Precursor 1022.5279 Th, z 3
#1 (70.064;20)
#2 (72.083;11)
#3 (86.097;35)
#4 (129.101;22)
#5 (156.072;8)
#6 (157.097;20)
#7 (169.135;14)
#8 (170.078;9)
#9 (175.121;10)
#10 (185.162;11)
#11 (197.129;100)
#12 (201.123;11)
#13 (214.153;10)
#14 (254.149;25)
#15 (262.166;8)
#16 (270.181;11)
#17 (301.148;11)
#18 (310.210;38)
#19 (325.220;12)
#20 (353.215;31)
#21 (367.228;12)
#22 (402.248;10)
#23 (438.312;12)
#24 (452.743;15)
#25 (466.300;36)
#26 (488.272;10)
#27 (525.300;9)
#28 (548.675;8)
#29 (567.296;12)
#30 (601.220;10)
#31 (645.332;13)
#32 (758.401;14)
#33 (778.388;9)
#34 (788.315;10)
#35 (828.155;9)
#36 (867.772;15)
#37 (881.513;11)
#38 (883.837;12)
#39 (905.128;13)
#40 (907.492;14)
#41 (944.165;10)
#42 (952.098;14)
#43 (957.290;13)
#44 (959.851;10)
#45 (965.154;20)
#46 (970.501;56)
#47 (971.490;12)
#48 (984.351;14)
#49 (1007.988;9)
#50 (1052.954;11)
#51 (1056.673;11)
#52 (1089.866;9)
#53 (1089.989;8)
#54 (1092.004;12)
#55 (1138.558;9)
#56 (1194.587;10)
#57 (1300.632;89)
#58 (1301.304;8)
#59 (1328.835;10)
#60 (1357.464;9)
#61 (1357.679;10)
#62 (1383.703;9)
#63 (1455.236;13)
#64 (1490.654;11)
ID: GVPVIPDILANAGGVTVSYFEWLQDINR, carrying a sodium ion in place of a proton (+21.982 Da) at an undetermined site (40%)
Measured neutral mass: 3064.562 Da
Labelled peaks: 70.06 (imm. P) | 72.08 (imm. V) | 86.10 (imm. L/I) | 129.10 (a2) | 157.10 (b2) | 175.12 (y1) | 254.15 (b3) | 310.21 (internal PVI) | 325.22 (a4) | 353.22 (b4) | 402.25 (y3) | 466.30 (b5) | 645.33 (y5) | 758.40 (y6) | 1194.59 (y21(2+)) | 1300.63 (y23(2+)) | 1455.24 (y26(2+))

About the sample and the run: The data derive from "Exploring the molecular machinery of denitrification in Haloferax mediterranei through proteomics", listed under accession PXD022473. In terms of species, the sample is from Haloferax mediterranei ATCC 33500. Membrane pellet solubilised with Triton X-100, enriched by DEAE-Sepharose then Q-Sepharose; TCA precipitation, reduction, alkylation, trypsin in-solution digestion, C18 desalting; Agilent 1290 LC with AdvanceBio peptide mapping column, 6550 QTOF, positive ESI, Auto MS/MS top 20. The sample: strain: R-4 (ATCC 33500); material: membrane fraction (detergent micelles); genotype: wild type; treatment: anaerobic with 50 mM nitrate (denitrifying); time: 6 days anaerobic incubation; medium: 20% salt water with 0.5% yeast extract; extract: Triton X-100 solubilised membrane proteins; method: reversed-phase peptide LC, positive ESI QTOF, Auto MS/MS. Proteolysis was carried out with trypsin. Precursor fragmentation: CID.